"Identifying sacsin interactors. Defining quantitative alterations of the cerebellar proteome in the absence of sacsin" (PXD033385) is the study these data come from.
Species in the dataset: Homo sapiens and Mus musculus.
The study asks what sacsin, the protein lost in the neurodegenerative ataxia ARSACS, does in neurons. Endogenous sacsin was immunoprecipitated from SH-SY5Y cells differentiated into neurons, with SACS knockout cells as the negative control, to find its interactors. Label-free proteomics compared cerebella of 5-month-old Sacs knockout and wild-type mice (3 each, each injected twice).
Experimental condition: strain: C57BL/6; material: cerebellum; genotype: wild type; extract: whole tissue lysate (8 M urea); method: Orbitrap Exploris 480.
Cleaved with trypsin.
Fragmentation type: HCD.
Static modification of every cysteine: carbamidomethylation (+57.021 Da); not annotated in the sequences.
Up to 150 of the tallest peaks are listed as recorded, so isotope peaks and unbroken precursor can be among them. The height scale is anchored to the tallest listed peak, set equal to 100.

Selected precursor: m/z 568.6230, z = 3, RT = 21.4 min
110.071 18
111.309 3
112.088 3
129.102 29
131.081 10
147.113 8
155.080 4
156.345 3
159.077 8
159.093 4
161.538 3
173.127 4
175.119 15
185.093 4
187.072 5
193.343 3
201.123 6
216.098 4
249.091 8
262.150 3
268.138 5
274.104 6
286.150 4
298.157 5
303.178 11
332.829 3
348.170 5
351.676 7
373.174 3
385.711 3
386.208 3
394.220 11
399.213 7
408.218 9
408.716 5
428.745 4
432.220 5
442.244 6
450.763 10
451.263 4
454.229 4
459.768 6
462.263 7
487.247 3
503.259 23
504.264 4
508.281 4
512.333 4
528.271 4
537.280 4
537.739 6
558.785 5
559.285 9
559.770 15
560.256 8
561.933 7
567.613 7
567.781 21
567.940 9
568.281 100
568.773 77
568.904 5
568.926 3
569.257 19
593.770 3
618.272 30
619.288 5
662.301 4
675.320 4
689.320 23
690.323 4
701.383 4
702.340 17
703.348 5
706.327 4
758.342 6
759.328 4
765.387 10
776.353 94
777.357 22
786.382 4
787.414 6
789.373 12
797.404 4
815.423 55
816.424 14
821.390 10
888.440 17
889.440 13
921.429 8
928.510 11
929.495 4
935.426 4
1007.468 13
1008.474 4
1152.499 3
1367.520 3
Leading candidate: KKADGSDLISADAEQR
Confidence in the match: very high
Formula: C69H118N22O28; Monoisotopic mass: 1702.8486 Da; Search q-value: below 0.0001
Fragment assignments: {"175.119": "y1", "303.178": "y2", "432.220": "y3", "503.259": "y4", "689.320": "y6", "776.353": "y7", "559.285": "y10++", "129.102": "b2++", "702.340": "b7", "351.676": "b7++", "815.423": "b8", "408.218": "b8++", "928.510": "b9", "508.281": "b10++", "765.387": "b15++", "286.150": "y2-NH3", "758.342": "y7-H2O", "759.328": "y7-NH3", "797.404": "b8-H2O", "399.213": "b8-H2O++", "131.081": "SA-CO internal", "159.077": "SA internal", "173.127": "IS-CO internal", "187.072": "AD internal", "201.123": "IS internal", "274.104": "SAD internal", "373.174": "GSDL internal", "112.088": "R-NH3 immonium", "408.716": "b8++ isotope", "504.264": "y4 isotope", "690.323": "y6 isotope", "703.348": "b7 isotope", "777.357": "y7 isotope", "816.424": "b8 isotope"}